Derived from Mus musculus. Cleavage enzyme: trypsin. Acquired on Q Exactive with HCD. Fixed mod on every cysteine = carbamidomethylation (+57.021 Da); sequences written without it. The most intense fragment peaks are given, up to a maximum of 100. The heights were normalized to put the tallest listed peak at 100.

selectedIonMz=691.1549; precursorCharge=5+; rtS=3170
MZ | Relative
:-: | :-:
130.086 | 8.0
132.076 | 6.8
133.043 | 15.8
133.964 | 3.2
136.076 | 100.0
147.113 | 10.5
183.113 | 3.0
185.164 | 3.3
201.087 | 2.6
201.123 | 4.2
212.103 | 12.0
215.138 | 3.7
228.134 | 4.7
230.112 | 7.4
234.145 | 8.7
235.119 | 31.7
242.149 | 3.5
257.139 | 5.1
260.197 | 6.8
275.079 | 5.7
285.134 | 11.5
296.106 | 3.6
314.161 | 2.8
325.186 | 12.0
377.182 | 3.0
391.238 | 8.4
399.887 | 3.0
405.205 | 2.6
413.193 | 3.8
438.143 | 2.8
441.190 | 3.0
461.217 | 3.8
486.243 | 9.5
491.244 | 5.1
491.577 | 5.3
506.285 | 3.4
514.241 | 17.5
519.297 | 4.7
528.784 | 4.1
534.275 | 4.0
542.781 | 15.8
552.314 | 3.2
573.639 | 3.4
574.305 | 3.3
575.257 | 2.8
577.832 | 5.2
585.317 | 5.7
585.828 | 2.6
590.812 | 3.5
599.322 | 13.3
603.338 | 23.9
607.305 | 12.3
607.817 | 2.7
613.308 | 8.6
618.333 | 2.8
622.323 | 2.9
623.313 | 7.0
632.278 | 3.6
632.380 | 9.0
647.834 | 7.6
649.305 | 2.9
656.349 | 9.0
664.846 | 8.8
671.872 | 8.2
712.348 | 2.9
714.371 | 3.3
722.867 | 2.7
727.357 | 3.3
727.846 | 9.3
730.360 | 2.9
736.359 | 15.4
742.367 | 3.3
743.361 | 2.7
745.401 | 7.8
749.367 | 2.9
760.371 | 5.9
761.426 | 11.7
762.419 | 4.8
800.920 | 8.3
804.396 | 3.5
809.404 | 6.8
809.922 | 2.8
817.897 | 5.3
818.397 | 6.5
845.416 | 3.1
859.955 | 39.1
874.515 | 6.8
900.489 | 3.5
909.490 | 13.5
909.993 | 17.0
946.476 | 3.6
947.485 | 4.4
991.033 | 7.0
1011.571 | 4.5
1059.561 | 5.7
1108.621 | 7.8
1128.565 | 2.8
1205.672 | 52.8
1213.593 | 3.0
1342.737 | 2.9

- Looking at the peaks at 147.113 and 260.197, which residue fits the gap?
  The residue matching the gap of 113.084 is leucine or isoleucine (L/I), residue mass 113.084.

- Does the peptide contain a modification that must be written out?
  No reportable modification.

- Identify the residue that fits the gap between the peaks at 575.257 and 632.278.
  The step is 57.021; glycine (G) has residue mass 57.021 and matches it.

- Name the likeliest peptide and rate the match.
  1. HPPENGKPNILNCYVTQFHPPHIEIQMLK (99%)

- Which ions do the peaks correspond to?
  147.113: y1
260.197: y2
391.238: y3
519.297: y4
632.380: y5
761.426: y6
874.515: y7
1011.571: y8
506.285: y8^2
1108.621: y9
1205.672: y10
603.338: y10^2
1342.737: y11
671.872: y11^2
745.401: y12^2
859.955: y14^2
573.639: y14^3
909.490: y15^2
991.033: y16^2
714.371: y17^3
235.119: b2
461.217: b4
575.257: b5
632.278: b6
760.371: b7
486.243: b9^2
542.781: b10^2
599.322: b11^2
399.887: b11^3
656.349: b12^2
736.359: b13^2
491.244: b13^3
817.897: b14^2
130.086: y1-NH3
800.920: y13-NH3^2
900.489: y15-H2O^2
314.161: b3-H2O
742.367: b7-H2O
743.361: b7-NH3
534.275: b10-NH3^2
590.812: b11-NH3^2
647.834: b12-NH3^2
727.357: b13-H2O^2
727.846: b13-NH3^2
183.113: VT-H2O internal
201.123: VT internal
212.103: PN internal
228.134: NI internal
230.112: TQ internal
242.149: IQ internal
257.139: FH-CO internal
275.079: NC internal
285.134: FH internal
325.186: PNI internal
377.182: TQF internal
413.193: QFH internal
438.143: NCY internal
514.241: TQFH internal
552.314: PNILN internal
623.313: PPENGK internal
712.348: PNILNC internal
133.043: Imm-C(cam)
136.076: Imm-Y
491.577: b13^3+i
818.397: b14^2+i
909.993: y15^2+i

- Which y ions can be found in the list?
  y1, y2, y3, y4, y5, y6, y7, y8, y9, y10, y11, y12, y14, y15, y16 and y17.